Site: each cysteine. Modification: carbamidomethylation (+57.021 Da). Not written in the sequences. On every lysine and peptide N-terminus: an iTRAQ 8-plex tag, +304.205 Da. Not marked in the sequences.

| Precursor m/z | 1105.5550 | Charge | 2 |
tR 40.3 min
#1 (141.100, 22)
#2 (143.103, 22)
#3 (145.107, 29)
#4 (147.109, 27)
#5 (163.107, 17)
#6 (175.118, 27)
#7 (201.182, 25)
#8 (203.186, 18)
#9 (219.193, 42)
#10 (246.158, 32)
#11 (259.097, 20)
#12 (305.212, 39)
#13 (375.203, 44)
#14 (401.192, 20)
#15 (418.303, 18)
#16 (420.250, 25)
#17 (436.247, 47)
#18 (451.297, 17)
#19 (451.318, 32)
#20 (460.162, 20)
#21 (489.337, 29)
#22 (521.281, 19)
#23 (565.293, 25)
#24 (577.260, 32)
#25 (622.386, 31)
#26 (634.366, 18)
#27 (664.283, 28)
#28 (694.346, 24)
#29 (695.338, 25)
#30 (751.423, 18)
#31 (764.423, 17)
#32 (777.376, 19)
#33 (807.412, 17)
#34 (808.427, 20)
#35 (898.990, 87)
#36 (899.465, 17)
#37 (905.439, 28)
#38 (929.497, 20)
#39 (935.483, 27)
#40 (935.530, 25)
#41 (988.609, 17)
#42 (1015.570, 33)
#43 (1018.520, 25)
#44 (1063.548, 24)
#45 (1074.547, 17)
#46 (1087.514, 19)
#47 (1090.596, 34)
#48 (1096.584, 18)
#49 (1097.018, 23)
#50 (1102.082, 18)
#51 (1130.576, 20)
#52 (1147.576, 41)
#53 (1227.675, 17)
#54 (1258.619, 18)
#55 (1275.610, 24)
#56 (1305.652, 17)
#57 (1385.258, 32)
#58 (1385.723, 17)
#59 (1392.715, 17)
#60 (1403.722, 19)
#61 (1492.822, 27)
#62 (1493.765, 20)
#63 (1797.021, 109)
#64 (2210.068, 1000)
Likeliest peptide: MEELQQELQLSSDEAR (confidence 0.99)
Modifications: only the fixed ones; Calculated monoisotopic mass: 2209.0839 Da; Intensity explained: 20%; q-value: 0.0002
Peaks accounted for: 175.118: y1, 246.158: y2, 305.212: intact tag, 375.203: y3, 436.247: b1, 565.293: b2, 577.260: y5, 664.283: y6, 694.346: b3, 777.376: y7, 807.412: b4, 905.439: y8, 935.483: b5, 1018.520: y9, 1063.548: b6, 1097.018: parent-NH3 2+, 1147.576: y10, 1275.610: y11, 1305.652: b8

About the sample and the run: Sample organism: Arachis hypogaea. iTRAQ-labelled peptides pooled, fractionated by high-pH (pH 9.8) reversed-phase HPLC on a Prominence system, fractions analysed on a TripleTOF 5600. The sample: run type: fraction series; material: shell; extract: high-pH reversed-phase peptide fraction; itraq channels: mixed treatment conditions. Digestion was done with trypsin. The instrument in this experiment was TripleTOF 5600.